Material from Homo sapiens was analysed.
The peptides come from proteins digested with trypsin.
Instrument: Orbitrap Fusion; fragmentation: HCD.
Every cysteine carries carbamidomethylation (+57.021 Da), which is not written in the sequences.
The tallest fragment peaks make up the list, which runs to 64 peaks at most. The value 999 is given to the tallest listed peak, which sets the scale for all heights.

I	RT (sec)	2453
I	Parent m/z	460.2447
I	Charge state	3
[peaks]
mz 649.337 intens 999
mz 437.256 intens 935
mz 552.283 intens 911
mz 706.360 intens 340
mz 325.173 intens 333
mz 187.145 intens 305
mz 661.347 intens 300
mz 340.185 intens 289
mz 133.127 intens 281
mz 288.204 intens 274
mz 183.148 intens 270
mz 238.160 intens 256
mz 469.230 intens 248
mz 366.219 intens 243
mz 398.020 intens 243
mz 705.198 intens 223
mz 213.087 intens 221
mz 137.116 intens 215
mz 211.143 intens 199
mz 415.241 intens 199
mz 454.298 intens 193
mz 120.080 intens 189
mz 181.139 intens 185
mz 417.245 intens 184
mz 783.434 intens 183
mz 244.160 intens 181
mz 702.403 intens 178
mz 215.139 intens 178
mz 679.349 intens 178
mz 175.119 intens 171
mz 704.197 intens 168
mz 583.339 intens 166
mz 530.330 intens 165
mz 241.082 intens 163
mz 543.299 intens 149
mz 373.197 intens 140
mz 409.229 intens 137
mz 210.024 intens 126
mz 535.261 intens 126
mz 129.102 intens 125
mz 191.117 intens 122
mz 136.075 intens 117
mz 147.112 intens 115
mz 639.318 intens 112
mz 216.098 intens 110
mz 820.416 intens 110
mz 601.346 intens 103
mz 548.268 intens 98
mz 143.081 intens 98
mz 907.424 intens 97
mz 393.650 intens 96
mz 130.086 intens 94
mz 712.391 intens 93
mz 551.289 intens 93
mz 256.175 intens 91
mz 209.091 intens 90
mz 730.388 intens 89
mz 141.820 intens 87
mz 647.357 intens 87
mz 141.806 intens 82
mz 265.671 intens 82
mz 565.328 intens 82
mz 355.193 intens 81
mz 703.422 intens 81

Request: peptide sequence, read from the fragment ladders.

Neutral precursor mass: 1377.712 Da, from m/z 460.2447 at charge 3+.

y ions, from the C-terminus, starting at water plus a proton (19.018):
y1 181.139: +162.121 = R(+6.02)
y2 238.160: +57.021 = G
y3 366.219: +128.059 = Q
y4 437.256: +71.037 = A
y5 552.283: +115.027 = D
y6 649.337: +97.054 = P
y8 907.424: +258.087 = maybe E + E
Remainder from the last y ion to MH+: 471.30 = residues not identified by this step

b ladder (N-terminus first), start = proton (1.007):
b 601.346: +600.339 = residues not identified by this step
b 730.388: +129.042 = E

Joining the ladders at b 601.346 and y 907.424: 129.04 = E

That gives <gap 471.30>EEPDAQGR[+6.0201]; these steps do not settle the rest.

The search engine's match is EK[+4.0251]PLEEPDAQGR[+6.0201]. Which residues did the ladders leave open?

- EK[+4.0251]PL: calculated 471.299, observed 471.30
Calculated mass 1377.713 Da; observed 1377.712 Da.

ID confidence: secure
Peak identities: 181.14 is y1, 238.16 is y2, 366.22 is y3, 437.26 is y4, 552.28 is y5, 649.34 is y6, 325.17 is y6(2+), 907.42 is y8, 601.35 is b5, 730.39 is b6, 535.26 is y5-NH3, 244.16 is b2-H2O, 454.30 is b4-H2O, 583.34 is b5-H2O, 712.39 is b6-H2O, 340.19 is int. PLE, 469.23 is int. PLEE